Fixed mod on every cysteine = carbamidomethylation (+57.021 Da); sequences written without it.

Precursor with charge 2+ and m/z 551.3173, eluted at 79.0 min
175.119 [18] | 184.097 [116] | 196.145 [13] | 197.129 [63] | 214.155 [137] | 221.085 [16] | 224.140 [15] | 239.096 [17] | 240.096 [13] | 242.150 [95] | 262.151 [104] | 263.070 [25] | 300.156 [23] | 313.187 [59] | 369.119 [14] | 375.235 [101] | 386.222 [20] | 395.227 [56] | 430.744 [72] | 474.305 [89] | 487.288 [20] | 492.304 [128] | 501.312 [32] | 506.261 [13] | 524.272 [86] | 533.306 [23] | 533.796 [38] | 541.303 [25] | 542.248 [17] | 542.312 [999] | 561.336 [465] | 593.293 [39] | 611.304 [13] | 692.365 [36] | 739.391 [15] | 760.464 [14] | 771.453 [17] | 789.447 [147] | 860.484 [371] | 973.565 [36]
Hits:
1. QLAK(+100.02)SVISR | near certain
Modifications: succinylation on K4
Chemical formula: C47H84N14O16
Mass error: +1.0 ppm
Intensity explained: 82%
Backbone bonds with an ion: 8 of 8
From protein: ATP synthase subunit 4, mitochondrial (ATP4, P05626)
Residues: 206-214
Neutral mass: 1100.620 Da
Order taken from the database: none
Fragment matches:
  175.119 y1
  214.155 a2
  224.140 b2-H2O
  242.150 b2
  262.151 y2
  300.156 int(AK(+100.02))
  313.187 b3
  375.235 y3
  386.222 y6-H2O++
  395.227 y6++
  430.744 y7++
  474.305 y4
  487.288 y8++
  524.272 b4-NH3
  541.303 b4
  542.312 prec-H2O++
  561.336 y5
  611.304 b5-NH3
  789.447 y6
  860.484 y7
  973.565 y8

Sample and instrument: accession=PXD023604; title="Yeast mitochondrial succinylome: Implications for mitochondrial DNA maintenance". Sample origin: Saccharomyces cerevisiae. Mitoplast proteins acetone-precipitated, reduced, alkylated, trypsin-digested, oxidised with H2O2, C18 SPE; 5% kept for protein background, 95% enriched with anti-succinyllysine antibody resin; LC-MS/MS on LTQ Orbitrap Elite. Proteins were subjected to digestion with trypsin. Spectra were recorded on LTQ Orbitrap Elite using HCD fragmentation.